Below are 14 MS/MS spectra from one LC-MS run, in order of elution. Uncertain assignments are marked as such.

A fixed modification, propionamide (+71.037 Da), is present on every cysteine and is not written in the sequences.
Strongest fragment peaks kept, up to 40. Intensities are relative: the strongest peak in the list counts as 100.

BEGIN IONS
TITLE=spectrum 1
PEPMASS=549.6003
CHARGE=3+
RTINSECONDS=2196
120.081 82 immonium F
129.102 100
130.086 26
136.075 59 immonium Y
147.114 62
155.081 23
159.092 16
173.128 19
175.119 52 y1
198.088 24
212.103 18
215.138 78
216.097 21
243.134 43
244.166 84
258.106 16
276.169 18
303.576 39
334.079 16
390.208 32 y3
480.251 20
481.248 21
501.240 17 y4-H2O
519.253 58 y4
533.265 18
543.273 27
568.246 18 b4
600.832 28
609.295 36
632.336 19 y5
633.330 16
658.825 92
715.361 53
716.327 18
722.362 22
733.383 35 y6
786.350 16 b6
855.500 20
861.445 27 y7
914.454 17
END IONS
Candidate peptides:
  KYEM(+15.99)FAQTLQ(+0.98)QSR [0.98]

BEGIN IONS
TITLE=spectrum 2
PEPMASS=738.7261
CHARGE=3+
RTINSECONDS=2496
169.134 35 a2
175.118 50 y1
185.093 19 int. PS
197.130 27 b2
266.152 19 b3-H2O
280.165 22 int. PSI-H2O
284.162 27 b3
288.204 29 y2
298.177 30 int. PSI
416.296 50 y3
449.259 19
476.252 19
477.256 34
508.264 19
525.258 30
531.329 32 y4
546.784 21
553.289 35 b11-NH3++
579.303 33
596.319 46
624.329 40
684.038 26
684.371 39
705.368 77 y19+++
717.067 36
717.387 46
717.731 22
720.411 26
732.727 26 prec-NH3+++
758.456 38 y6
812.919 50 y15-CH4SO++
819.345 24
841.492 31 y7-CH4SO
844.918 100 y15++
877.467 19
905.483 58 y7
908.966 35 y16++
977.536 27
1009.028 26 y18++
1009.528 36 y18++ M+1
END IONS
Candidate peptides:
  VPSIKPNAGEESVM(+15.99)NLDKLR via the M+1 peak [0.99]

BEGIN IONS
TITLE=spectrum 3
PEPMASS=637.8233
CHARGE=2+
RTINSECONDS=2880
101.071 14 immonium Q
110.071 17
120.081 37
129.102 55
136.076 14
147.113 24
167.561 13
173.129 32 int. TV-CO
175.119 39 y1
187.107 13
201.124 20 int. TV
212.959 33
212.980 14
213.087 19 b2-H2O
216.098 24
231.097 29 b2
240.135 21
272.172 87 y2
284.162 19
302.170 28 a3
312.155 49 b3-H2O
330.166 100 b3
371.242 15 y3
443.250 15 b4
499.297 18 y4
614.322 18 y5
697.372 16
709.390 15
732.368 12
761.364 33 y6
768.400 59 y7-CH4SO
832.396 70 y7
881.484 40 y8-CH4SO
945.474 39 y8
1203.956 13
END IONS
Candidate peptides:
  (+27.99)-TTVLAM(+15.99)DQVPR [0.90]

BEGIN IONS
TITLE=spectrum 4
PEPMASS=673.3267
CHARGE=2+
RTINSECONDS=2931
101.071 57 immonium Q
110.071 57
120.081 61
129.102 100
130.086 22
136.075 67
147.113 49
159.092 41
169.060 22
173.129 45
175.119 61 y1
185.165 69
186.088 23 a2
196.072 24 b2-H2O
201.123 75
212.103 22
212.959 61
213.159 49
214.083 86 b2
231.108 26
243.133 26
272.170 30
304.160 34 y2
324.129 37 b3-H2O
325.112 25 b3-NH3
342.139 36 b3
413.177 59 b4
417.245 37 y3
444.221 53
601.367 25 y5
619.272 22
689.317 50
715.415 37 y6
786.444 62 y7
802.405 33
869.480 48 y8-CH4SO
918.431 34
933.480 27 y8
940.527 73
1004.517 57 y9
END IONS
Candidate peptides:
  (+27.99)-NAQAM(+15.99)ANALLER [0.70]

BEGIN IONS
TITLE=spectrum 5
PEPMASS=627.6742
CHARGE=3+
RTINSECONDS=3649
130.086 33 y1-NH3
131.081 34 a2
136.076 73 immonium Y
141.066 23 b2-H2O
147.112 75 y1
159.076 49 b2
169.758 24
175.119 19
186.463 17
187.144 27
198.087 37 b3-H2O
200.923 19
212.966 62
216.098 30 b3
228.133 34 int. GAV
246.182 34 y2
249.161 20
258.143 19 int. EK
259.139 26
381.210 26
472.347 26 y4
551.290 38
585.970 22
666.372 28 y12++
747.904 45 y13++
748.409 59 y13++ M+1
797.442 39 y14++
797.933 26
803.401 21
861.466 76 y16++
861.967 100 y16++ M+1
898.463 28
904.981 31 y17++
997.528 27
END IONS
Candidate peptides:
  ASGAVYSGEKELTDLLVK via the M+1 peak [0.99]

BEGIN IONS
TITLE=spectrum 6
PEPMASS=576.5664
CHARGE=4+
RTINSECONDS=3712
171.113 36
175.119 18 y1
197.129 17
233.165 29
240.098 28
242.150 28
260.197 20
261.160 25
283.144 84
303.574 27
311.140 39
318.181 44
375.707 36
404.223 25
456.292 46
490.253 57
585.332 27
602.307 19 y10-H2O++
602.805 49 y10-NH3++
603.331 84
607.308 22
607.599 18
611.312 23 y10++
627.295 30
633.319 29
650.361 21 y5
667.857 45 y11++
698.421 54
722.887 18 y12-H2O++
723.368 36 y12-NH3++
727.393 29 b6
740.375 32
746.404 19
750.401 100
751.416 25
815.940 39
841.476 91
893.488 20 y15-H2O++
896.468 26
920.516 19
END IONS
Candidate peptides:
  LKEQEVLQLQEDAKNFITR via the M+1 peak [0.75]

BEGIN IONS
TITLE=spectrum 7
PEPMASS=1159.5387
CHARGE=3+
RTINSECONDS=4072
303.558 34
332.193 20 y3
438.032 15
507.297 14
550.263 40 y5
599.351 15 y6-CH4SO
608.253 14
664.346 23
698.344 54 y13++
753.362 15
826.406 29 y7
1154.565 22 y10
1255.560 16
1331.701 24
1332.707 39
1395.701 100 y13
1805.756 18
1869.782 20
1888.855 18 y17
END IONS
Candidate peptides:
  EFGSPDGVCLHSVDAAFTCPGSSQLYIM(+15.99)AGQK via the M+3 peak [0.60]

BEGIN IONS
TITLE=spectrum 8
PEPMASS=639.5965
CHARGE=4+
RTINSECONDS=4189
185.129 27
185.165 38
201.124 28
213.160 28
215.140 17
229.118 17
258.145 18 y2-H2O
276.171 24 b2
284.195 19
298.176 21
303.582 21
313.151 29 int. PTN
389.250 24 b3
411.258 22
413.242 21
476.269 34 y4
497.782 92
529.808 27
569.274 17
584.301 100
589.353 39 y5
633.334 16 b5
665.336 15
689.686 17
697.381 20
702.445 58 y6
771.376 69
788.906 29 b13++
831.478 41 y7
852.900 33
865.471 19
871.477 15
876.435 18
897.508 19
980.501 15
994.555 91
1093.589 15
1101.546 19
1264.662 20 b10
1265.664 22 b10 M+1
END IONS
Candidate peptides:
  FKLPM(+15.99)KNEFIPTNFEILSLEK via the M+1 peak [0.90]

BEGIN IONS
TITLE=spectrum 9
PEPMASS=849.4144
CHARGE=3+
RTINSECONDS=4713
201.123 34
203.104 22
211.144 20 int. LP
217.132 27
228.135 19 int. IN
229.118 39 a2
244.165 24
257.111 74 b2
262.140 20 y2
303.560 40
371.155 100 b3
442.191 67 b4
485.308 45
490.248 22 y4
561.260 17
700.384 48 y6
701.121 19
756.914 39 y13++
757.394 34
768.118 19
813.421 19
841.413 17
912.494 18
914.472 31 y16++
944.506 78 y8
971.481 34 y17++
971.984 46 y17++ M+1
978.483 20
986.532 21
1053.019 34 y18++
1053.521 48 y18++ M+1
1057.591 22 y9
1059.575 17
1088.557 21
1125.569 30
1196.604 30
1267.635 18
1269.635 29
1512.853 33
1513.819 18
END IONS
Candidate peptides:
  (+27.99)-DINAYNGEEPTEKLPFPIIDDK [0.85]

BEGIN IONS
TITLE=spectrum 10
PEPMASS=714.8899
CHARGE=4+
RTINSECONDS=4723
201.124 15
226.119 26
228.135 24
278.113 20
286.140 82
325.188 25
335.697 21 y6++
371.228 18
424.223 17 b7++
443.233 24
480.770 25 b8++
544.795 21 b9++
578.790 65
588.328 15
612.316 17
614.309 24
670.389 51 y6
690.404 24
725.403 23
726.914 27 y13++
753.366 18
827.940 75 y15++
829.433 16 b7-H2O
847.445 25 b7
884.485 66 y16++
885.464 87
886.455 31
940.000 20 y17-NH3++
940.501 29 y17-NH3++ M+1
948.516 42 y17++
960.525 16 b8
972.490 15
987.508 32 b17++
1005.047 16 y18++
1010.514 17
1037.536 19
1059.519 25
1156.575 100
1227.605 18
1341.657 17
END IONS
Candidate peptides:
  EHRVPEVLQLSDALRDN(+0.98)VLPELGVR via the M+1 peak [0.80]

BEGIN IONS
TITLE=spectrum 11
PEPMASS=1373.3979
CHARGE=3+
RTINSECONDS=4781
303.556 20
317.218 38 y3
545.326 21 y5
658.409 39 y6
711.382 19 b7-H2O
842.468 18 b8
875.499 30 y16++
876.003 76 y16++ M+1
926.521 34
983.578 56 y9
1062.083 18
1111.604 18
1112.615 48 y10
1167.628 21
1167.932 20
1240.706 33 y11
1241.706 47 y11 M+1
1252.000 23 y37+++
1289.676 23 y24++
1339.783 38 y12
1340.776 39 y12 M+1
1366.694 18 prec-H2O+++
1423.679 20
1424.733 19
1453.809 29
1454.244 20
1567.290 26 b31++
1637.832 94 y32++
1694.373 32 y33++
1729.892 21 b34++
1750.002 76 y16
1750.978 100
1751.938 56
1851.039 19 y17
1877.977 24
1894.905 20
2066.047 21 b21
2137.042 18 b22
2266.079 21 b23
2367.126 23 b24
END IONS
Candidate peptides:
  SFQGPVLIGSSHGGVN(+0.98)IEDVAAETPEAIVKEPIDIVEGIK via the M+2 peak [0.90]

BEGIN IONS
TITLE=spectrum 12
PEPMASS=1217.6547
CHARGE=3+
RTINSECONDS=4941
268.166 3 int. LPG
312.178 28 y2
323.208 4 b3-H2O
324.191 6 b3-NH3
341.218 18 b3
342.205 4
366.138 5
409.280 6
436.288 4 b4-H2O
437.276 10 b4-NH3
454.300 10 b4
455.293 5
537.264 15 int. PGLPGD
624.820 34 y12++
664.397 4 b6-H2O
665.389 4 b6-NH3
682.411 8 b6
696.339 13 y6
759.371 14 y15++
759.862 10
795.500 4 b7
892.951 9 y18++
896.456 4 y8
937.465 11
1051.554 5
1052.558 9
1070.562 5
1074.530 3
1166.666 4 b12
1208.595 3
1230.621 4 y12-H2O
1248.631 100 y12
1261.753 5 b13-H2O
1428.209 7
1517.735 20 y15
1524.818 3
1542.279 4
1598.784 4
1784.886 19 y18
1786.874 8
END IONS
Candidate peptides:
  QVLLLDLGSGAVLWSQALPGLPGDPPSASLPTADHR via the M+2 peak [0.65]
  QVLLLDLGSGAVLWSQ(+0.98)ALPGLPGDPPSASLPTADHR via the M+1 peak [0.25]

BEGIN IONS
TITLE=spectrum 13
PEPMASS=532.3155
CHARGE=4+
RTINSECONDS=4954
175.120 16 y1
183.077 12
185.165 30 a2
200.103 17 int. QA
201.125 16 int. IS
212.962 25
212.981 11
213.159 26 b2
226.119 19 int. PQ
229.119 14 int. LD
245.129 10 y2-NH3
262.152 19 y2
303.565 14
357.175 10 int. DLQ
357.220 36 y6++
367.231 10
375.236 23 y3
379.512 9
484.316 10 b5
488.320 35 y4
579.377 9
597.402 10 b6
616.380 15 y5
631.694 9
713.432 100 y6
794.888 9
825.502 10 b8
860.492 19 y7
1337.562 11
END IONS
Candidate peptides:
  VLLTGLLDLQAQFPQLISR via the M+1 peak [0.98]

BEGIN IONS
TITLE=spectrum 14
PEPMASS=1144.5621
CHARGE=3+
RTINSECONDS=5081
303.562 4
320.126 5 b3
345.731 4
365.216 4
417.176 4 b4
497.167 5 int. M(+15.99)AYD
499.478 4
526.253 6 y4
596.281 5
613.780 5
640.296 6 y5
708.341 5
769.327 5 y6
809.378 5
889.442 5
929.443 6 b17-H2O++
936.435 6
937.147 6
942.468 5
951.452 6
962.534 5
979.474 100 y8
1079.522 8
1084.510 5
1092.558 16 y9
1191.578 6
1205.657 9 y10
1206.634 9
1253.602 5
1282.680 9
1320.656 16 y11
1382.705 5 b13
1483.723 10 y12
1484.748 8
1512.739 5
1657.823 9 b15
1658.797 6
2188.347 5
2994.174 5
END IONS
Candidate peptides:
  GFDPVSTVVHELTFQAM(+15.99)AYDLLPIENDTYK via the M+2 peak [0.90]

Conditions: The specimen is from Bos taurus. Kidney cortex and medulla powder was lysed, separated by SDS-PAGE, and each lane cut into 10 slices for in-gel trypsin digestion. Peptides were run on EASY-nLC 1200 C18 nanoLC with a Q Exactive HF Orbitrap; slice data merged per animal. Sample details: strain: German Holstein; material: kidney cortex and medulla; medium: total mixed ration, 15% crude protein. Proteolytic enzyme: trypsin. Note that the instrument was Q Exactive HF.